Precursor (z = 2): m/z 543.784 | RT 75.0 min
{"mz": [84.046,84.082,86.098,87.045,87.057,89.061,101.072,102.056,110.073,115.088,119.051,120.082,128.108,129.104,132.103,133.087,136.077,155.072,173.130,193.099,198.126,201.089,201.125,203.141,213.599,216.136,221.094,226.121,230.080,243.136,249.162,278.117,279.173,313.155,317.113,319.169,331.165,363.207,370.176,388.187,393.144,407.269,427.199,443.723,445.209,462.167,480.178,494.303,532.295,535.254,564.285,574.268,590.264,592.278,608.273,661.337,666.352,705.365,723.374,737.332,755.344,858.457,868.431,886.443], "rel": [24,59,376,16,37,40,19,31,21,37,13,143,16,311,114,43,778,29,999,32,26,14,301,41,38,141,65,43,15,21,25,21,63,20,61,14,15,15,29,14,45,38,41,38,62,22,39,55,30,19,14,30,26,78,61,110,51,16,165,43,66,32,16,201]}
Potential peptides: {"SLYGGDSKFL": "confident"}
Calculated mass: 1085.5393 Da
Bond coverage: 7 of 9
Organism: Homo sapiens
Observed mass: 1085.553 Da
Labelled peaks:
84.082 imm(K-17)
86.098 imm(L/I)
120.082 imm(F)
132.103 y1
136.077 imm(Y)
173.130 a2
193.099 int. YG-28
198.126 int. SK-18
201.125 b2
216.136 int. SK
221.094 int. YG
230.080 int. GGD
278.117 int. YGG
279.173 y2
313.155 int. DSK-18
317.113 int. GGDS
331.165 int. DSK
363.207 int. SKF
388.187 int. GDSK
393.144 int. YGGD
407.269 y3
443.723 y8^2
494.303 y4
666.352 y6
705.365 y7-18
723.374 y7
868.431 y8-18
886.443 y8

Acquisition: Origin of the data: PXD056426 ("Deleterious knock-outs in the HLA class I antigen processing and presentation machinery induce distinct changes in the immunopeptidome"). The sample originates from Homo sapiens. Sample details: strain: HAP1; material: cultured cells; extract: HLA class I immunopeptides (W6/32 immunoprecipitation). There was no protease digestion in this experiment. Fragmentation by HCD; spectra measured on Q Exactive HF.